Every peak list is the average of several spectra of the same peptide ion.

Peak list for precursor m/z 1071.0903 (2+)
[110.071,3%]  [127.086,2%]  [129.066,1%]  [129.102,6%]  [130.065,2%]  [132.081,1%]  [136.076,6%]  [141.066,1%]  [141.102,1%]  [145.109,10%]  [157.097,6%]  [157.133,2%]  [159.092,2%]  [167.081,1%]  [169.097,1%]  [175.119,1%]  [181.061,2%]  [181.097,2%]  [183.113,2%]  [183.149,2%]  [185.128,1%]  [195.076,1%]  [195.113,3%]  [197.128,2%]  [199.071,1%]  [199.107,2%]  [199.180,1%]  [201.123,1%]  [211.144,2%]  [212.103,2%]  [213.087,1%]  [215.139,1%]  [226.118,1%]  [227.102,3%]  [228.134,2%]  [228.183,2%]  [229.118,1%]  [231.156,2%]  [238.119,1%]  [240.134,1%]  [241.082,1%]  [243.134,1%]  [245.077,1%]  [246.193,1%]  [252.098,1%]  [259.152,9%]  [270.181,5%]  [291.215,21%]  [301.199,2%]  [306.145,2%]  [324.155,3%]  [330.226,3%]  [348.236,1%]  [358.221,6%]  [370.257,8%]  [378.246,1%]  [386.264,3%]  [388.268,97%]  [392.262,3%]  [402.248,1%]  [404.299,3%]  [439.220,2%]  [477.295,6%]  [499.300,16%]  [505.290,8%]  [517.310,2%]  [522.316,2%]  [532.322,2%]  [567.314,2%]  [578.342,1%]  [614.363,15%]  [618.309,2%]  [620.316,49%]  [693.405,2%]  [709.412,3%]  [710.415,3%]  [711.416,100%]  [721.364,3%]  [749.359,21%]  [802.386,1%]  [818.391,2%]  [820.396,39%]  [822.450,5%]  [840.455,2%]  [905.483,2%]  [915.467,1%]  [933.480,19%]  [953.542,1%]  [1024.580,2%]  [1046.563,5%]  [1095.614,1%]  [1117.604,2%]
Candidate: [iTRAQ4plex]-NVFDEAILAALEPPEPK[iTRAQ4plex]
Estimated confidence: 99%
Alternative assignments: n/a
Modifications: an iTRAQ 4-plex tag on the N-terminus and an iTRAQ 4-plex tag on K17; Bond coverage: 16 of 16
Peaks accounted for: 145.109: whole tag; 157.133: int. AI-28; 185.128: int. AI; 195.113: int. PP; 199.107: int. EP-28; 215.139: int. LE-28; 227.102: int. EP; 231.156: a1; 243.134: int. LE; 245.077: int. DE; 259.152: b1; 291.215: y1; 306.145: int. EPP-18; 324.155: int. EPP; 330.226: a2; 358.221: b2; 370.257: y2-18; 388.268: y2; 477.295: a3; 499.300: y3-18; 505.290: b3; 517.310: y3; 614.363: y4; 620.316: b4; 693.405: y5-18; 711.416: y5; 721.364: a5; 749.359: b5; 802.386: b6-18; 820.396: b6; 822.450: y6-18; 840.455: y6; 905.483: a7; 915.467: b7-18; 933.480: b7; 953.542: y7; 1024.580: y8; 1046.563: b8; 1095.614: y9; 1117.604: b9

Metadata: Species: Plasmodium falciparum. Fragmentation type: HCD.